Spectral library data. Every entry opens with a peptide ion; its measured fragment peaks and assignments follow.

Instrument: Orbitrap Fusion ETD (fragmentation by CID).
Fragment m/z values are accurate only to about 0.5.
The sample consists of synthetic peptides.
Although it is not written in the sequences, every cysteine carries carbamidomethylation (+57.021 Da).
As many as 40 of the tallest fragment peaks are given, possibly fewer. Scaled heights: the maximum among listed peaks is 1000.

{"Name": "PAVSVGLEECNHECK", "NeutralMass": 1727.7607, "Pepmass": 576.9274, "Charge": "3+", "msms": [[268.12,67,"b3"],[307.11,59,"y2"],[337.03,53],[436.25,80],[476.22,47],[477.25,73],[479.75,49],[488.89,50,"y7++"],[501.17,91],[519.95,67],[544.10,49],[546.54,47],[548.58,187],[549.34,75],[551.38,45],[554.84,58],[555.78,51],[558.38,203],[559.28,166],[564.72,223],[567.55,175],[568.29,138],[570.53,424],[601.33,99],[638.35,281,"y10++ or b12-H2O++"],[647.19,45],[657.97,63],[687.69,154,"y11++"],[711.68,56],[718.57,59],[722.56,59],[731.33,571,"y12++"],[732.39,72],[741.62,57],[771.98,49],[777.49,44],[780.91,1000,"y13++"],[781.96,109],[807.52,45],[816.45,387,"y14++"]]}
Confidence in the match: 99%

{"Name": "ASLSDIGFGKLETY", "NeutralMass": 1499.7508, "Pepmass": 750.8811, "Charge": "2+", "msms": [[283.08,141,"y2"],[345.20,95],[541.30,218],[542.22,186],[569.32,124,"b6-H2O"],[587.27,145,"b6"],[615.39,99,"y11++"],[637.39,89],[642.36,91],[644.37,80,"b7"],[651.45,202],[653.34,81,"y5"],[655.55,96],[656.28,79],[660.36,376,"b13++"],[675.28,149],[686.27,80],[694.39,155],[710.39,189,"y6"],[718.52,91],[722.52,693],[723.42,177],[728.07,82],[732.12,281],[733.16,347],[734.13,96],[741.65,1000,"p-H2O++"],[742.37,257],[791.34,108,"b8"],[857.41,87,"y7"],[914.37,410,"y8"],[915.36,94,"y8 isotope"],[958.45,118,"b10-H2O"],[959.42,194,"b10-NH3"],[976.46,92,"b10"],[1063.47,156],[1089.48,160,"b11"],[1155.61,104],[1218.58,481,"b12"],[1219.61,144,"b12 isotope"]]}
Confidence in the match: 99%

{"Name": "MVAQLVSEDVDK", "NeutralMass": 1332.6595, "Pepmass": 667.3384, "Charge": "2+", "msms": [[303.12,111],[476.15,111,"y4"],[526.23,118,"b5-NH3"],[543.29,275,"b5"],[544.24,236],[552.40,177,"y10++"],[554.07,113],[558.27,115],[562.22,345],[603.33,141],[605.31,127,"y5"],[611.31,97],[614.39,178],[625.35,89,"b6-NH3"],[630.40,89],[631.19,179],[634.59,96],[635.45,165],[638.67,188],[639.42,420],[642.36,366,"b6"],[643.42,106,"b6 isotope"],[645.47,103],[648.34,417],[649.22,1000],[650.31,176],[658.02,771,"p-H2O++"],[658.76,264],[692.23,543,"y6"],[693.26,107,"y6 isotope"],[791.35,455,"y7"],[792.37,101,"y7 isotope"],[871.01,214],[904.40,339,"y8"],[905.33,94,"y8 isotope"],[1030.45,132],[1032.48,161,"y9"],[1103.47,447,"y10"],[1104.50,114,"y10 isotope"],[1187.54,90,"b11"]]}
Confidence in the match: 99%

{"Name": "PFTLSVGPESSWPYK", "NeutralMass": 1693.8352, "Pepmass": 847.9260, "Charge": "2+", "msms": [[328.16,125,"b3-H2O"],[346.15,93,"b3"],[407.15,214,"y3"],[496.30,149],[500.36,70],[528.26,82,"b5-H2O"],[546.26,67,"b5"],[609.30,138],[610.30,71],[627.29,216,"b6-H2O"],[628.28,73],[630.30,65],[645.28,104,"b6"],[684.35,67,"b7-H2O"],[767.35,68,"y6"],[792.38,65],[820.00,191],[830.30,133],[839.13,464,"p-H2O++"],[840.00,103],[993.40,382,"y8"],[994.40,214,"y8 isotope"],[1050.43,1000,"y9"],[1051.41,631,"y9 isotope"],[1052.44,125],[1149.51,248,"y10"],[1150.48,167,"y10 isotope"],[1194.56,67],[1195.48,203],[1196.52,69],[1236.49,280,"y11"],[1237.52,209,"y11 isotope"],[1270.61,62,"b12-H2O"],[1278.60,63],[1288.56,138,"b12"],[1289.59,81,"b12 isotope"],[1349.56,89,"y12"],[1450.63,135,"y13"],[1451.62,112,"y13 isotope"],[1469.69,86]]}
Confidence in the match: 99%